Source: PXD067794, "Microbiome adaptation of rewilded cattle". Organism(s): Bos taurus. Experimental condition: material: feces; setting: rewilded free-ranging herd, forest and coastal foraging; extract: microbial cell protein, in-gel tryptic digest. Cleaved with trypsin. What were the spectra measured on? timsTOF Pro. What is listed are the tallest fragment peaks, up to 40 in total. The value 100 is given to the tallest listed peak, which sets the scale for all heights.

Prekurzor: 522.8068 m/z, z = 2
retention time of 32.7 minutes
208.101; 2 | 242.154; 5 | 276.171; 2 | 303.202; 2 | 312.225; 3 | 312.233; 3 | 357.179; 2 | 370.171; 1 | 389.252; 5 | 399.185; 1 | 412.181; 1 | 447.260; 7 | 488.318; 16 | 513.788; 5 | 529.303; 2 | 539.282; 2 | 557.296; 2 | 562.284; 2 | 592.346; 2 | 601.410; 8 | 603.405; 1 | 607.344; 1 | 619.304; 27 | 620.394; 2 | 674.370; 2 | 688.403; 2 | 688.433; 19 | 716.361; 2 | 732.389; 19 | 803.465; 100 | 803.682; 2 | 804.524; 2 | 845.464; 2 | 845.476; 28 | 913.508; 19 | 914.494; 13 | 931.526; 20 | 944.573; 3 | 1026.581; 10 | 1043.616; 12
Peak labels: y2 +TR = 276.171, y3 +L = 389.252, y4 +V = 488.318, y5 +I = 601.410, y6 +S = 688.433, y7 +D = 803.465, y8 +Q = 931.526, b2 +LQ = 242.154, b3 +D = 357.179, b5 +SI = 557.296, y8-18 = 913.508, y8-17 = 914.494, b5-18 = 539.282, a5 = 529.303
Leading candidate: LQDSIVLTR
Certainty: 99%
PTMs: none; Molecular formula: C45H81N13O15; Calculated mass: 1043.5975 Da; Intensity explained: 60%; Cleavages seen: 7 of 8; Taxon: Bos taurus